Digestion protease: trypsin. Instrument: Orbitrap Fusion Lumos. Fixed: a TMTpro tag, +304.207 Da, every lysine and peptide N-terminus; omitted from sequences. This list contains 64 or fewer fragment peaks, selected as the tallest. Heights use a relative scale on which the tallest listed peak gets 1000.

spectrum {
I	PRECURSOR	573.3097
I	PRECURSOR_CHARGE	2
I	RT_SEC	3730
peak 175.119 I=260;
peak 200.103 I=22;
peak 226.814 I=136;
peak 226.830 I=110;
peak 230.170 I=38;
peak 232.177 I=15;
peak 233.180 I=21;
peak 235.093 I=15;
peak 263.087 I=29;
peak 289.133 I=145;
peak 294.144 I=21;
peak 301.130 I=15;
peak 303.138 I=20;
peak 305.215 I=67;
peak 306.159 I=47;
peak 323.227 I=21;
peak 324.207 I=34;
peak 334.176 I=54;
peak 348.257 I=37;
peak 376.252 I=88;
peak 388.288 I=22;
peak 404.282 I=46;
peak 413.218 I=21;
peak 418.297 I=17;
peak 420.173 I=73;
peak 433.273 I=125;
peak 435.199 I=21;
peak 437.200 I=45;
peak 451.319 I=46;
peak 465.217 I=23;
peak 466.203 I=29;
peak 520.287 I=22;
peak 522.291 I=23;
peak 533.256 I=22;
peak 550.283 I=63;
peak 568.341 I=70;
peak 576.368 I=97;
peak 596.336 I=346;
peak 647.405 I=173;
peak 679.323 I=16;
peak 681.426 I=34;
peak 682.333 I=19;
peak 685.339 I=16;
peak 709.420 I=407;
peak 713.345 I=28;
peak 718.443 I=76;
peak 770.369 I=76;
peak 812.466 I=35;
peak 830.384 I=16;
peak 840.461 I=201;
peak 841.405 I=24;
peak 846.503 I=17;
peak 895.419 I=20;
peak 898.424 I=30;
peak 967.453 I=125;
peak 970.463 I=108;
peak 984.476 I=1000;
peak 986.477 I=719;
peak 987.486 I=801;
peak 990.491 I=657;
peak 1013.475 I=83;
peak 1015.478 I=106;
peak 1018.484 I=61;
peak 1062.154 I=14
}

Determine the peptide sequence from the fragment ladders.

The precursor is at m/z 573.3097, its charge is 2+, and its neutral mass is 1144.605 Da.

Reading the y ions from the C-terminus, with water plus a proton (19.018) as the start:
y1 175.119: +156.101 = R
y2 306.159: +131.040 = M
y3 437.200: +131.041 = M
y4 550.283: +113.083 = L/I
y5 713.345: +163.062 = Y
y6 770.369: +57.024 = G
Step from the last y ion to MH+: 375.24 = A with the terminal +304.21

Starting from a proton (1.007), the b series reads from the N-terminus:
b1 376.252: +375.245 = A with the terminal +304.21
b2 433.273: +57.021 = G
b3 596.336: +163.063 = Y
b4 709.420: +113.084 = L/I
b5 840.461: +131.041 = M
From the end of the b ladder to the whole peptide (MH+, less water): 287.14 = a gap that could be M + R, or T + W

We match the spectrum to AGYLMMR, calculated mass 1144.606 Da. The ladders do not distinguish L from I.

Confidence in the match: 0.99
Ion assignments:
709.420	b4
596.336	b3
175.119	y1
840.461	b5
289.133	y2-NH3
433.273	b2
376.252	b1
770.369	y6
420.173	y3-NH3
568.341	a3
305.215	cleaved tag
550.283	y4
334.176	GYL internal
306.159	y2
437.200	y3
348.257	a1
812.466	a5
681.426	a4
713.345	y5
465.217	GYLM internal
533.256	y4-NH3